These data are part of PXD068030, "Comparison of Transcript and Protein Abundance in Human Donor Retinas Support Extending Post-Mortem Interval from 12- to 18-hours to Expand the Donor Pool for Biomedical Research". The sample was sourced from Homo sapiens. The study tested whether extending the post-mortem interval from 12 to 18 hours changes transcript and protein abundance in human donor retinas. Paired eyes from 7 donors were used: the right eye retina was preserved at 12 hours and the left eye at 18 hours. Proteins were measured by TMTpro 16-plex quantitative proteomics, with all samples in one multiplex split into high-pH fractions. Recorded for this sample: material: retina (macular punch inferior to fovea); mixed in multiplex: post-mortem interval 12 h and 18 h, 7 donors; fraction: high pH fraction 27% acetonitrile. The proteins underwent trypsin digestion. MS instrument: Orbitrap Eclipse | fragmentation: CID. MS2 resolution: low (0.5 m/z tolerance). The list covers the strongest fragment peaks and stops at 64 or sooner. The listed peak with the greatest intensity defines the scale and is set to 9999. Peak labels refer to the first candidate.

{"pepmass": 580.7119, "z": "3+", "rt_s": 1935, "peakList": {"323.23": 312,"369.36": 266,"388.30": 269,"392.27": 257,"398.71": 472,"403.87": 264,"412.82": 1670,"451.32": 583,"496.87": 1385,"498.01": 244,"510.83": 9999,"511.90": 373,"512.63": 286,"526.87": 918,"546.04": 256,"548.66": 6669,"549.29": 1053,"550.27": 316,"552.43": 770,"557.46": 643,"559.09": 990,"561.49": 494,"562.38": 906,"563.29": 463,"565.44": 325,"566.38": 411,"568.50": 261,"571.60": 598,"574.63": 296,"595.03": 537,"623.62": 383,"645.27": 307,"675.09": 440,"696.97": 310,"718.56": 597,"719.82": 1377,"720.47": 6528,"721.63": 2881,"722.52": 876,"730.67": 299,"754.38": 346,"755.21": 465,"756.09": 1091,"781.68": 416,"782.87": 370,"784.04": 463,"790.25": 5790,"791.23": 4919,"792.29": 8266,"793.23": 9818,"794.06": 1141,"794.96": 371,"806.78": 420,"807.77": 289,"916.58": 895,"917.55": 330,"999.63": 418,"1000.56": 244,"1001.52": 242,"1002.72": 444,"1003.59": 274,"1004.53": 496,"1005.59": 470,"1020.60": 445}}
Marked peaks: 451.32 (y1 +K[+304.2071]), 552.43 (y2 +T), 720.47 (y4 +PA), 916.58 (y6 +PV), 675.09 (y7++ +K[+304.2071]), 392.27 (b1 +[+304.2071]-S), 412.82 (b2++ +K[+304.2071]), 1020.60 (b4 +PV), 510.83 (b4++), 595.03 (b6++ +PA), 721.63 (y4 M+1), 917.55 (y6 M+1)
Call: [+304.2071]-SK[+304.2071]PVPATK[+304.2071]
Match confidence: 0.99
Monoisotopic mass: 1739.1127 Da; Precursor error: +0.7 ppm; Explained intensity: 30%; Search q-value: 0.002; Termini: one end was not made by the enzyme; Order not shown by the fragments: P3-V4, P5-A6